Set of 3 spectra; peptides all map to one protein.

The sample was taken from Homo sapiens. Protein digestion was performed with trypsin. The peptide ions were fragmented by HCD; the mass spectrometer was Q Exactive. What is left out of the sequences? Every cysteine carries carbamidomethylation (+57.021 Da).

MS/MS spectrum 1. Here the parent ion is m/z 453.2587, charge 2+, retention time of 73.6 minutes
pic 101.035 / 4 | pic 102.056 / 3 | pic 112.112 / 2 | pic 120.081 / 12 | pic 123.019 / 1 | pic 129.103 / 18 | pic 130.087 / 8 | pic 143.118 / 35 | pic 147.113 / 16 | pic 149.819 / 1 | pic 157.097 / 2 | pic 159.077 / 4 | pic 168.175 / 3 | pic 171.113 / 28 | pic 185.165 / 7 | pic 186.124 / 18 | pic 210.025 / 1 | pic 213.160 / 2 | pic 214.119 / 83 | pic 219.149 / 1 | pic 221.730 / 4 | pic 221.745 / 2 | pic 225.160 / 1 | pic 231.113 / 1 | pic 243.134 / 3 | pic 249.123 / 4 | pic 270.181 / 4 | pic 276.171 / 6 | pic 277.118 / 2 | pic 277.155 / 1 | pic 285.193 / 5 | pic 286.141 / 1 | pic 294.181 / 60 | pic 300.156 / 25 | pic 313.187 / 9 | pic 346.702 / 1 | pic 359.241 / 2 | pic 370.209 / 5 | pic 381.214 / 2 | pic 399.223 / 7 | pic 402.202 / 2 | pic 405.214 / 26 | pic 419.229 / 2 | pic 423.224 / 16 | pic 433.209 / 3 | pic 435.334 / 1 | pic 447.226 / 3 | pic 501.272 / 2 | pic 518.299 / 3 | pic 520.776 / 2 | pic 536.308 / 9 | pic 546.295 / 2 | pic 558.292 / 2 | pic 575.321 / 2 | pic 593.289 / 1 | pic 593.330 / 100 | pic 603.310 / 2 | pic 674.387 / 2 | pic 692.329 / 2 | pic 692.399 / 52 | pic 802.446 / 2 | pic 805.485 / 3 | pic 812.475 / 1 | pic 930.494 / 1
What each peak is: b1 101.035; imm E 102.056; imm F 120.081; y1-H2O 129.103; y1-NH3 130.087; int GI-CO 143.118; y1 147.113; int VG 157.097; int GI 171.113; int LV-CO 185.165; a2 186.124; int LV 213.160; b2 214.119; int IE 243.134; int EF-CO 249.123; int LVG 270.181; y2-H2O 276.171; int EF 277.118; y2-NH3 277.155; a3 285.193; y2 294.181; int GIE 300.156; b3 313.187; y6^2 346.702; b4 370.209; int VGIE 399.223; y3-H2O 405.214; y3 423.224; int GIEF 447.226; y4-H2O 518.299; y4 536.308; y5-H2O 575.321; y5 593.330; y6-H2O 674.387; y6 692.399; y7 805.485
Likeliest peptide: (carb)-GLVGIEFK, probability 90%

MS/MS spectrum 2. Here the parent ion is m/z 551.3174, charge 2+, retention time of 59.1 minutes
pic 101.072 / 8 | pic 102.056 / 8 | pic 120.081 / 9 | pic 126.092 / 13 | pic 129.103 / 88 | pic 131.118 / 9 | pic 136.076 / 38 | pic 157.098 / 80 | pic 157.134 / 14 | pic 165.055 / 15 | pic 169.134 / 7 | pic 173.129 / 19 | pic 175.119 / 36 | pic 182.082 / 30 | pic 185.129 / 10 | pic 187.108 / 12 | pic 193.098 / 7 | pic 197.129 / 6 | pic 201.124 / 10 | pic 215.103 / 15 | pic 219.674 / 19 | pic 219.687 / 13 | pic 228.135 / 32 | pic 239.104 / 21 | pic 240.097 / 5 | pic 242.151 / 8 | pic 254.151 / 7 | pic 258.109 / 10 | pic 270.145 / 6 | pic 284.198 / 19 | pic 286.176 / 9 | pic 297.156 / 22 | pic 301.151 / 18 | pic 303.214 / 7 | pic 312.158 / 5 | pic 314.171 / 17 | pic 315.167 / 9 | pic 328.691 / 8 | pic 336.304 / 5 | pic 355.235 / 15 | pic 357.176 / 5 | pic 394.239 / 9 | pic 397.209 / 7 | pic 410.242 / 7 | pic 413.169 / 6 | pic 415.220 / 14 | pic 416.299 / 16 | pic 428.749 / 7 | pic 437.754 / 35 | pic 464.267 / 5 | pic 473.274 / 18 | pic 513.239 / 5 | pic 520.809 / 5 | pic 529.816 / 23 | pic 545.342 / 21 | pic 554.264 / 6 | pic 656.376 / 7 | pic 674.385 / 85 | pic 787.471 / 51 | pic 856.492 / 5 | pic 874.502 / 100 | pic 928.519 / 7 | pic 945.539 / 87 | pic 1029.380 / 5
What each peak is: imm E 102.056; a1 129.103; b1 157.098; int SL-CO 173.129; y1 175.119; int SL 201.124; b2 228.135; b3-H2O 297.156; y2 303.214; b3 315.167; y5-H2O^2 328.691; y6^2 394.239; b4-H2O 410.242; y3 416.299; y7-H2O^2 428.749; y7^2 437.754; b8^2 464.267; y8^2 473.274; y4 545.342; y5-H2O 656.376; y5 674.385; y6 787.471; y7-H2O 856.492; y7 874.502; y8-NH3 928.519; y8 945.539
Likeliest peptide: (carb)-LASLEELKR, probability 90%

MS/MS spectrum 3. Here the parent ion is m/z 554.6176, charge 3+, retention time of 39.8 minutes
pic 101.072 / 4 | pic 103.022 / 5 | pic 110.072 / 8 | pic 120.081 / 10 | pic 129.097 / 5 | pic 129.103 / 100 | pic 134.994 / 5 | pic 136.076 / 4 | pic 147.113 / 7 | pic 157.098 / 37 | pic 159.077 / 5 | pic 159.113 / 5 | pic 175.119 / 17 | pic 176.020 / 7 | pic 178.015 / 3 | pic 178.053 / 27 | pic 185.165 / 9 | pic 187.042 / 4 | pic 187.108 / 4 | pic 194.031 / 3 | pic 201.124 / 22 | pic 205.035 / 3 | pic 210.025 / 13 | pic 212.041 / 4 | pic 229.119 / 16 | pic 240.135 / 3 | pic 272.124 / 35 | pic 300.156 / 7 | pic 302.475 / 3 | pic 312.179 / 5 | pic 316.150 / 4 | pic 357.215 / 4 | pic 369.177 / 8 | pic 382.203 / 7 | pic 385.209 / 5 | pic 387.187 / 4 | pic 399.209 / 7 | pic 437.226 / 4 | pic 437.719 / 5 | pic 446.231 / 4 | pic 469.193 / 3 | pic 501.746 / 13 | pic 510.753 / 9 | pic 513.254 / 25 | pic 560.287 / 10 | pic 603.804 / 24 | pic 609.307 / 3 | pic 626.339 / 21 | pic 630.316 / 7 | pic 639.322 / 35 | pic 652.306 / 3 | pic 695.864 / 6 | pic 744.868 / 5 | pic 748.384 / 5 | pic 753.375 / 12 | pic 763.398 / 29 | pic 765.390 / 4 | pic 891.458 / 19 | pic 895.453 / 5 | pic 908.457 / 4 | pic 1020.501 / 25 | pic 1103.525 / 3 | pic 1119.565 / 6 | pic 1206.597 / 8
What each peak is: imm Q 101.072; imm H 110.072; a2 129.103; b2 157.098; int AS 159.077; int SV-CO 159.113; y1 175.119; int SV 187.108; int DL-CO 201.124; int DL 229.119; b3 272.124; int DLA 300.156; y2 312.179; int SVE 316.150; a4 357.215; y6^2 382.203; b4 385.209; int DLAS 387.187; y3 399.209; y7-H2O^2 437.226; y7-NH3^2 437.719; y7^2 446.231; y8-H2O^2 501.746; y8^2 510.753; y4 513.254; y9^2 560.287; y10^2 603.804; y5-NH3 609.307; y5 626.339; y11-H2O^2 630.316; y11^2 639.322; y12^2 695.864; y13-NH3^2 744.868; y13^2 753.375; y6 763.398; y7 891.458; y8 1020.501; y9 1119.565; y10 1206.597
Likeliest peptide: GVDLASVEQHINSHR, probability 99%

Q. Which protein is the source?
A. Desmoplakin (DSP, P15924).